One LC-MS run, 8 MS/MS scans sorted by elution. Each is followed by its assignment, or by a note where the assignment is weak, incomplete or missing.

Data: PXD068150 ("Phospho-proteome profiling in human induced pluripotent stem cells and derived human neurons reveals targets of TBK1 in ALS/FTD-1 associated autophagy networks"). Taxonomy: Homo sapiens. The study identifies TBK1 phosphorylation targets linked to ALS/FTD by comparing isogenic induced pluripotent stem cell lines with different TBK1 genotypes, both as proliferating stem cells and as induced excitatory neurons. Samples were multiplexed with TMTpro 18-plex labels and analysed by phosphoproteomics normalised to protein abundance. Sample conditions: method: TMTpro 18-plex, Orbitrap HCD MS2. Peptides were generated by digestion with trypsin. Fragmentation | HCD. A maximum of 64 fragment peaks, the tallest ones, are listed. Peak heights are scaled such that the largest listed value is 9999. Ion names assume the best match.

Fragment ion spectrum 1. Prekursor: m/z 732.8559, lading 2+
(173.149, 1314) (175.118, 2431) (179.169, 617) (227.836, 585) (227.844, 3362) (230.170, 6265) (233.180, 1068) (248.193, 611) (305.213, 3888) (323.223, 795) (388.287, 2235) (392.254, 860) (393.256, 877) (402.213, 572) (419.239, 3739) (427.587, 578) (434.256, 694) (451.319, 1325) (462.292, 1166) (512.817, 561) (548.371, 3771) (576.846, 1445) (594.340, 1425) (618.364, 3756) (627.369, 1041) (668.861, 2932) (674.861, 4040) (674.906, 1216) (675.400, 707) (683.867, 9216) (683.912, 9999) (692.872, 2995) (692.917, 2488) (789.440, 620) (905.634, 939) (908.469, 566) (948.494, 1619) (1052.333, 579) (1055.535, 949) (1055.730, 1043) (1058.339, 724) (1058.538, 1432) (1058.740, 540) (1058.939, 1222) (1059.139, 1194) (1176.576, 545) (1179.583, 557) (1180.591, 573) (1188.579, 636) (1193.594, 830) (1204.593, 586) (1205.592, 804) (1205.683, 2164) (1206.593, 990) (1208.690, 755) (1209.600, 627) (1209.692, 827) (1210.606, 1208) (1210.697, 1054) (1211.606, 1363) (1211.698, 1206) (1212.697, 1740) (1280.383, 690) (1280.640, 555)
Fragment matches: 175.118 -> y1, 419.239 -> y3, 392.254 -> b1, 594.340 -> b3, 402.213 -> y3-17, 948.494 -> b7-98, 683.867 -> parent-98(2+), 305.213 -> tag ion
ID: [TMTpro]-STTPTSS[Phospho]PFR
Certainty: moderate, 70%
Also possible: [TMTpro]-STTPTS[Phospho]SPFR (very weak, 10%); [TMTpro]-STTPT[Phospho]SSPFR (very weak, 10%)
Same sequence; the site is what is uncertain.
Source protein: Protein PRRC2C (PRRC2C, Q9Y520); Residues: 2680-2689

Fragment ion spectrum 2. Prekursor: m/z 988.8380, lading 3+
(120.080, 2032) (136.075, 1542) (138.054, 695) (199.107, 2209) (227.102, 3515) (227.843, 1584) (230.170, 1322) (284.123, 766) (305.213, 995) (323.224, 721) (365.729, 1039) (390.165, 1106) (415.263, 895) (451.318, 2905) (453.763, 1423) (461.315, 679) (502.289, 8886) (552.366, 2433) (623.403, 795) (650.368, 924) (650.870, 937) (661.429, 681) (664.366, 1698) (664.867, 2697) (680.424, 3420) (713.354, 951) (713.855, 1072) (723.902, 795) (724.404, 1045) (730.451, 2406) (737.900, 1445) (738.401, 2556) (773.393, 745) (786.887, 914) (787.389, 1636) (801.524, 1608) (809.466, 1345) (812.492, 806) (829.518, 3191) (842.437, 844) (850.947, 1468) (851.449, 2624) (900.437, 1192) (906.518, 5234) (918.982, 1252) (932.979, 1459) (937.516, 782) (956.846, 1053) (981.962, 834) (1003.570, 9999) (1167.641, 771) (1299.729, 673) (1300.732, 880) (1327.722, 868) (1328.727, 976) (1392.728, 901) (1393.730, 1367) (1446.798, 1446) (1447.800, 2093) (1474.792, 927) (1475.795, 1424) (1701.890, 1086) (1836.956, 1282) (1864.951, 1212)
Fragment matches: 451.318 -> y1, 552.366 -> y2, 623.403 -> y3, 680.424 -> y4, 809.466 -> y5, 906.518 -> y6, 453.763 -> y6(2+), 1003.570 -> y7, 502.289 -> y7(2+), 1392.728 -> y10, 461.315 -> b1, 661.429 -> b3, 713.354 -> b10(2+), 786.887 -> b11(2+), 730.451 -> b4-98, 365.729 -> b4-98(2+), 829.518 -> b5-98, 415.263 -> b5-98(2+), 1327.722 -> b10-98, 664.366 -> b10-98(2+), 1474.792 -> b11-98, 737.900 -> b11-98(2+), 850.947 -> b13-98(2+), 199.107 -> int. PE-28, 227.102 -> int. PE, 284.123 -> int. PEG, 390.165 -> int. PEY, 120.080 -> immonium F, 136.075 -> immonium Y, 305.213 -> tag ion, 664.867 -> b10-98(2+)+i, 713.855 -> b10(2+)+i, 738.401 -> b11-98(2+)+i, 787.389 -> b11(2+)+i, 851.449 -> b13-98(2+)+i, 1328.727 -> b10-98+i, 1393.730 -> y10+i, 1475.795 -> b11-98+i
ID: [TMTpro]-RTVS[Phospho]VPSEGQFPEYPPEGATK[TMTpro]
Certainty: strong, 95%
Also possible: nothing close
Bonds covered: 11 of 20; Source protein: Isoform 2 of Ras GTPase-activating protein nGAP (RASAL2, Q9UJF2-2); Residues: 131-151; Order not shown by the fragments: T2-V3, S4-Q10, P12-Y14

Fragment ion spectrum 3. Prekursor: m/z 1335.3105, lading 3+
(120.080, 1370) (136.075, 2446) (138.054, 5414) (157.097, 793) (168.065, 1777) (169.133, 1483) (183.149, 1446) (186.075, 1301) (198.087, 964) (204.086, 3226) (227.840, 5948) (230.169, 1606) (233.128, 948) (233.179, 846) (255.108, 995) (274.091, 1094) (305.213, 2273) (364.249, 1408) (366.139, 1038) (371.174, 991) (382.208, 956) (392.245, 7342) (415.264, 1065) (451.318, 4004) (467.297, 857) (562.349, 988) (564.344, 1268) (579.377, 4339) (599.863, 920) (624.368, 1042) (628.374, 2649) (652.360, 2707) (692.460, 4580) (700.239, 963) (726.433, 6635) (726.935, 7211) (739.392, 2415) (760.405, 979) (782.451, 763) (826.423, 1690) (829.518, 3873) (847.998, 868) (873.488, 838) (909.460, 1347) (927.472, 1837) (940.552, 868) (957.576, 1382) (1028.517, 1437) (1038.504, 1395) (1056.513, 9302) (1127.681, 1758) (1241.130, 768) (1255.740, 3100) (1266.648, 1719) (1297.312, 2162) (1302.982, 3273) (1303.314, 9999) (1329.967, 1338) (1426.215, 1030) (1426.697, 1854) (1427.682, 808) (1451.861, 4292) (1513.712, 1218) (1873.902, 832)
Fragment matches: 451.318 -> y1, 579.377 -> y2, 692.460 -> y3, 829.518 -> y4, 415.264 -> y4(2+), 957.576 -> y5, 1127.681 -> y7, 564.344 -> y7(2+), 599.863 -> y8(2+), 1255.740 -> y9, 628.374 -> y9(2+), 1451.861 -> y11, 726.433 -> y11(2+), 392.245 -> b1, 652.360 -> b3, 739.392 -> b4, 826.423 -> b5, 927.472 -> b6, 1056.513 -> b7, 1266.648 -> b9, 1513.712 -> b11, 562.349 -> y2-17, 940.552 -> y5-17, 909.460 -> b6-18, 1038.504 -> b7-18, 364.249 -> a1, 624.368 -> a3, 1028.517 -> a7, 157.097 -> int. VG, 371.174 -> int. PLC[Carbamidomethyl], 382.208 -> int. PVGAG, 136.075 -> immonium Y, 305.213 -> tag ion, 726.935 -> y11(2+)+i
ID: [TMTpro]-SPYSSTEPLC[Carbamidomethyl]SPS[Phospho]ESDSDLEPVGAGIQHLQK[TMTpro]
Certainty: very weak, 30%
Also possible: [TMTpro]-SPYSSTEPLC[Carbamidomethyl]SPSES[Phospho]DSDLEPVGAGIQHLQK[TMTpro] (very weak, 30%); [TMTpro]-SPYSSTEPLC[Carbamidomethyl]SPSESDS[Phospho]DLEPVGAGIQHLQK[TMTpro] (very weak, 30%); [TMTpro]-SPYSSTEPLC[Carbamidomethyl]S[Phospho]PSESDSDLEPVGAGIQHLQK[TMTpro] (very weak, 5%)
Same sequence; the site is what is uncertain.
Source protein: Protein PIMREG (PIMREG, Q9BSJ6); Residues: 185-215

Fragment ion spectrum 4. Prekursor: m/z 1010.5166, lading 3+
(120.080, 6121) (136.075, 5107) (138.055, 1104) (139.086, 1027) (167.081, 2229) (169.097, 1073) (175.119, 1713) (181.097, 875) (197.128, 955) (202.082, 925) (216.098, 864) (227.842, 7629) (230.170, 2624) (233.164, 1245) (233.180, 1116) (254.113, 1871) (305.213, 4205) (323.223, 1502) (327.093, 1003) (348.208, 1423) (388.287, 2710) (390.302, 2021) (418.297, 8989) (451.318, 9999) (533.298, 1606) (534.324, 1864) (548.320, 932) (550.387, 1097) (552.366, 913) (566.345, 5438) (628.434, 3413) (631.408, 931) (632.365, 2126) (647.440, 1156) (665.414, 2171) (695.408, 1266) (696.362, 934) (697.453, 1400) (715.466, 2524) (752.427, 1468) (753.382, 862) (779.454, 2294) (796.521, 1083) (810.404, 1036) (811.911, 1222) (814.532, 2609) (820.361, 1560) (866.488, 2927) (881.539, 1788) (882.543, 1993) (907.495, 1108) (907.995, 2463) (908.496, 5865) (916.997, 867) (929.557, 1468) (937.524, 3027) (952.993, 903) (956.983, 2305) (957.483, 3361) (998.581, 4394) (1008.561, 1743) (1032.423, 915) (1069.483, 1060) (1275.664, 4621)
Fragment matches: 451.318 -> y1, 566.345 -> y2, 665.414 -> y3, 779.454 -> y4, 866.488 -> y5, 937.524 -> y6, 1008.561 -> y7, 418.297 -> b1, 628.434 -> b3, 715.466 -> b4, 814.532 -> b5, 929.557 -> b6, 697.453 -> b4-18, 796.521 -> b5-18, 998.581 -> b7-98, 390.302 -> a1, 305.213 -> tag ion
ID: [TMTpro]-LPISVDS[Phospho]PPAAADSNTTAASNVDK[TMTpro]
Certainty: very strong, 99%
Also possible: nothing close
Bonds covered: 12 of 23; Source protein: Girdin (CCDC88A, Q3V6T2); Residues: 1831-1854; Order not shown by the fragments: P2-I3, S7-T17

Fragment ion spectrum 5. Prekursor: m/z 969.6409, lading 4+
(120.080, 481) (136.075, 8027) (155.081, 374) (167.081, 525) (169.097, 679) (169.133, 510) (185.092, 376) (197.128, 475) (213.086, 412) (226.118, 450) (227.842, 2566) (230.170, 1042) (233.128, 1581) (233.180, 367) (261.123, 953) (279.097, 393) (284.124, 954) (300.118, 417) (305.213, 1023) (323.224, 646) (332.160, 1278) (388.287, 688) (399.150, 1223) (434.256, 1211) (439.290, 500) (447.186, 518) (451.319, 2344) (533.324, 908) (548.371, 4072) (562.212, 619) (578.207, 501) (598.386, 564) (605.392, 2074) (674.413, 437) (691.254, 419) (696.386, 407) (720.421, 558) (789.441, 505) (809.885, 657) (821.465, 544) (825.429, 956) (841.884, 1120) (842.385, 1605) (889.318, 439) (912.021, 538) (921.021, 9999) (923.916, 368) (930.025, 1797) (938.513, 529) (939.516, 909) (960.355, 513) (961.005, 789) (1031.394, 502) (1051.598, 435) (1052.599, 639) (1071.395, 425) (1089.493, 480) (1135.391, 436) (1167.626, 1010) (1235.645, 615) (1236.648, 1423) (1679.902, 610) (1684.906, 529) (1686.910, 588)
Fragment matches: 451.319 -> y1, 548.371 -> y2, 720.421 -> y4, 821.465 -> y5, 841.884 -> y12(2+), 691.254 -> b6, 809.885 -> y12-64(2+), 284.124 -> int. PAD, 300.118 -> int. PSD, 332.160 -> int. YPA, 399.150 -> int. PADD, 447.186 -> int. YPAD, 562.212 -> int. PADDY, 578.207 -> int. PSDYD, 136.075 -> immonium Y, 305.213 -> tag ion, 842.385 -> y12(2+)+i
ID: [Acetyl]-SYPADDYES[Phospho]EAAYDPYAYPSDYDM[Oxidation]HTGDPK[TMTpro]
Certainty: very weak, 15%
Also possible: [Acetyl]-SYPADDYESEAAYDPYAY[Phospho]PSDYDM[Oxidation]HTGDPK[TMTpro] (very weak, 10%); [Acetyl]-SYPADDYESEAAYDPY[Phospho]AYPSDYDM[Oxidation]HTGDPK[TMTpro] (very weak, 10%); [Acetyl]-SYPADDYESEAAY[Phospho]DPYAYPSDYDM[Oxidation]HTGDPK[TMTpro] (very weak, 10%); something unlisted (weak, 55%)
Same sequence; the site is what is uncertain.

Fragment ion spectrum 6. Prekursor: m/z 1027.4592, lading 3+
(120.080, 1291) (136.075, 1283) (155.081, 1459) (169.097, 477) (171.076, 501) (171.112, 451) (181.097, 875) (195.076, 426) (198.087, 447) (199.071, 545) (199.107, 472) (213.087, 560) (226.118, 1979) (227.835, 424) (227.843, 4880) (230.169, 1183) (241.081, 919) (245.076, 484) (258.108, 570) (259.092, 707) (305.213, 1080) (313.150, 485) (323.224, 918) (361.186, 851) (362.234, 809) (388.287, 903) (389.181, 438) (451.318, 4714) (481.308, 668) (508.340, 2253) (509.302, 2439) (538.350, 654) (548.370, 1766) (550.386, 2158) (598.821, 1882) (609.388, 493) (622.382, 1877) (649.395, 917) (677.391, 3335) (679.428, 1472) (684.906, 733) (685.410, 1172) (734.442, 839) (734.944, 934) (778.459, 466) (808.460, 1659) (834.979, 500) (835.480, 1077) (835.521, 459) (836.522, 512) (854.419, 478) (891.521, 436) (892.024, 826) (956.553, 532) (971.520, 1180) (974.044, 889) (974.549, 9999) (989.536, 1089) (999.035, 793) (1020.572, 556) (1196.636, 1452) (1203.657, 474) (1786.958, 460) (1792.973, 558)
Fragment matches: 451.318 -> y1, 508.340 -> y2, 622.382 -> y3, 808.460 -> y4, 971.520 -> y5, 1196.636 -> y8, 598.821 -> y8(2+), 362.234 -> b1, 509.302 -> b2, 677.391 -> b4, 989.536 -> b7, 481.308 -> a2, 649.395 -> a4, 226.118 -> int. PGA, 313.150 -> int. PSQ, 389.181 -> int. PGAY, 120.080 -> immonium F, 136.075 -> immonium Y, 305.213 -> tag ion
ID: [TMTpro]-GFPAPSQS[Phospho]S[Phospho]TSDEEPGAYWNGK[TMTpro]
Certainty: very weak, 20%
Also possible: [TMTpro]-GFPAPSQS[Phospho]STS[Phospho]DEEPGAYWNGK[TMTpro] (very weak, 15%); [TMTpro]-GFPAPSQSS[Phospho]TS[Phospho]DEEPGAYWNGK[TMTpro] (very weak, 15%); [TMTpro]-GFPAPSQS[Phospho]ST[Phospho]SDEEPGAYWNGK[TMTpro] (very weak, 10%); something unlisted (weak, 40%)
Same sequence; the site is what is uncertain.

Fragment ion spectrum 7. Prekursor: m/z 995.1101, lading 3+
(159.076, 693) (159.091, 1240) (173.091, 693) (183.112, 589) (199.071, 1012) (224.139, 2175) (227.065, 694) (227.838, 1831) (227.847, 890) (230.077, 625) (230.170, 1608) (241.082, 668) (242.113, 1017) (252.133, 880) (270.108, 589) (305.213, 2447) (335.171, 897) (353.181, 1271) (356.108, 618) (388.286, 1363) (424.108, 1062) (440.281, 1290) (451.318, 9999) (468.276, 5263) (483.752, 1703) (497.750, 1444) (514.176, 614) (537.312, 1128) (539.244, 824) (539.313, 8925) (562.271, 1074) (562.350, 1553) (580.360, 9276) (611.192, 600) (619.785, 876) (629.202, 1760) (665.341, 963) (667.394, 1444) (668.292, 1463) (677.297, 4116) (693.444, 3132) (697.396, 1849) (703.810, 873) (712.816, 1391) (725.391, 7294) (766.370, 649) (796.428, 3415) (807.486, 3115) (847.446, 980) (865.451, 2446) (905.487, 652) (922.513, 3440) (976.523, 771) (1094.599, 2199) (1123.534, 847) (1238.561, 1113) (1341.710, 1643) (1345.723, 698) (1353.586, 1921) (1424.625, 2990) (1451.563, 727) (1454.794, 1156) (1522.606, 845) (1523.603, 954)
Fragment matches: 451.318 -> y1, 580.360 -> y2, 693.444 -> y3, 807.486 -> y4, 922.513 -> y5, 1094.599 -> y7, 468.276 -> b1, 539.313 -> b2, 725.391 -> b3, 796.428 -> b4, 1451.563 -> b9, 1522.606 -> b10, 562.350 -> y2-18, 905.487 -> y5-17, 976.523 -> y6-17, 865.451 -> b5-98, 1123.534 -> b7-98, 1238.561 -> b8-98, 1353.586 -> b9-98, 1424.625 -> b10-98, 440.281 -> a1, 697.396 -> a3, 159.076 -> int. AS, 173.091 -> int. TA, 230.077 -> int. DN, 159.091 -> immonium W, 305.213 -> tag ion, 1523.603 -> b10+i
ID: [TMTpro]-YAWAS[Phospho]EEDDASS[Phospho]LTADNLEK[TMTpro]
Certainty: moderate, 65%
Also possible: [TMTpro]-YAWAS[Phospho]EEDDAS[Phospho]SLTADNLEK[TMTpro] (very weak, 30%)
Same sequence; the site is what is uncertain.
Source protein: Isoform 2 of Centrosomal protein of 131 kDa (CEP131, Q9UPN4-2); Residues: 485-504

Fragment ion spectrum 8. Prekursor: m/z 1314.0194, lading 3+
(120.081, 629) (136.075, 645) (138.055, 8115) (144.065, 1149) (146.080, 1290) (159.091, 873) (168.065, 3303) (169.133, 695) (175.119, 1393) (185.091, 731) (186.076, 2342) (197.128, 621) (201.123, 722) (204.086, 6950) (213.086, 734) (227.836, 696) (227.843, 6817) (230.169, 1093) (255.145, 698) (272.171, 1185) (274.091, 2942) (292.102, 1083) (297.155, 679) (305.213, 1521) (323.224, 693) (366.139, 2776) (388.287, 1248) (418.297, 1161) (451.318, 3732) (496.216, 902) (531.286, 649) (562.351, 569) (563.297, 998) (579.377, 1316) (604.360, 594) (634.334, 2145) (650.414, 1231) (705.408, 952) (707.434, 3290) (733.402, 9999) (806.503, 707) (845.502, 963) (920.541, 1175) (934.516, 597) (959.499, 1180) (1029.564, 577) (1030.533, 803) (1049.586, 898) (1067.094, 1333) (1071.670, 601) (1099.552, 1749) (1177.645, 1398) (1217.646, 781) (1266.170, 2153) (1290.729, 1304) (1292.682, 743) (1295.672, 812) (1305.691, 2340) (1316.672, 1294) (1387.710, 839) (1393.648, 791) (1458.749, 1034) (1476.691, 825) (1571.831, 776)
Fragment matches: 451.318 -> y1, 579.377 -> y2, 650.414 -> y3, 707.434 -> y4, 806.503 -> y5, 920.541 -> y6, 1049.586 -> y7, 1177.645 -> y8, 1290.729 -> y9, 563.297 -> b2, 634.334 -> b3, 733.402 -> b4, 959.499 -> b6, 1030.533 -> b7, 1393.648 -> b10, 562.351 -> y2-17, 1099.552 -> b8-98, 1295.672 -> b10-98, 1476.691 -> b11-18, 705.408 -> a4, 305.213 -> tag ion
ID: [TMTpro]-EEAVPEAS[Phospho]PVTQAGASVITVETVIQENVGAQK[TMTpro]
Certainty: very strong, 99%
Also possible: nothing close
Bonds covered: 15 of 31; Source protein: Band 4.1-like protein 2 (EPB41L2, O43491); Residues: 791-822; Order not shown by the fragments: E1-E2, P5-E6, S8-V10, T11-V23